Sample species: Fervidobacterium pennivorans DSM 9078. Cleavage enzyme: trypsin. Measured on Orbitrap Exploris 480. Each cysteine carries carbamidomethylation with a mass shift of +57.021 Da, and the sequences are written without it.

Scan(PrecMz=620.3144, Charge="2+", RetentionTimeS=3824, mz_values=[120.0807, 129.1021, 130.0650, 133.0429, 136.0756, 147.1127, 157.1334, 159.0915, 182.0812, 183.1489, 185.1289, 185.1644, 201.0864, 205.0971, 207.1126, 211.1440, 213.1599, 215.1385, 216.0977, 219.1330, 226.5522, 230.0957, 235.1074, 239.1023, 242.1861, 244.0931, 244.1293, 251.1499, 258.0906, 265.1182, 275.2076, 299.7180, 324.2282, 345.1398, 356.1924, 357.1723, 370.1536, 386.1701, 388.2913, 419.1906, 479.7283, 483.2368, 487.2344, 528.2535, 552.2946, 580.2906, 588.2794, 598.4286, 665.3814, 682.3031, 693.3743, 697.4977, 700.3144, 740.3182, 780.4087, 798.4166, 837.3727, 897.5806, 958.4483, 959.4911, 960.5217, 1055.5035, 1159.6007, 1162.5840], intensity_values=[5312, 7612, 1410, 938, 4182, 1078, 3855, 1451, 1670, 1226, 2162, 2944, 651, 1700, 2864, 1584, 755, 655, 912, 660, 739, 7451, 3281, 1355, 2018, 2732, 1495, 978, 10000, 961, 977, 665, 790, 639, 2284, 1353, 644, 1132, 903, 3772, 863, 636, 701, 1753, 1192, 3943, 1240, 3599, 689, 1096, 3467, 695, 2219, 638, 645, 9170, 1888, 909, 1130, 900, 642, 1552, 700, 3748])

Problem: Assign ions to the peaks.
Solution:
* 219.1330 = y2+
* 356.1924 = y3+
* 487.2344 = y4+
* 588.2794 = y5+
* 798.4166 = y7+
* 958.4483 = y8+
* 479.7283 = y8++
* 1055.5035 = y9+
* 528.2535 = y9++
* 185.1289 = b2+
* 780.4087 = y7-H2O+
* 157.1334 = a2+
* 133.0429 = Imm-C(cam)

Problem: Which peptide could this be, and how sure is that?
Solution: LAPCPLTMHIS (confidence 0.99)

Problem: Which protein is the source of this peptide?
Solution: Manganese transport regulator (Ferpe_0372, H9UAG9), residues 147 to 157.

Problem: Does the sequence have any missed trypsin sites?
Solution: None were missed.

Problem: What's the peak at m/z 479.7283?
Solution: The signal at m/z 479.7283 is annotated y8++: the last 8 residues (CPLTMHIS), charge 2+.

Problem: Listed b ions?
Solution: b2.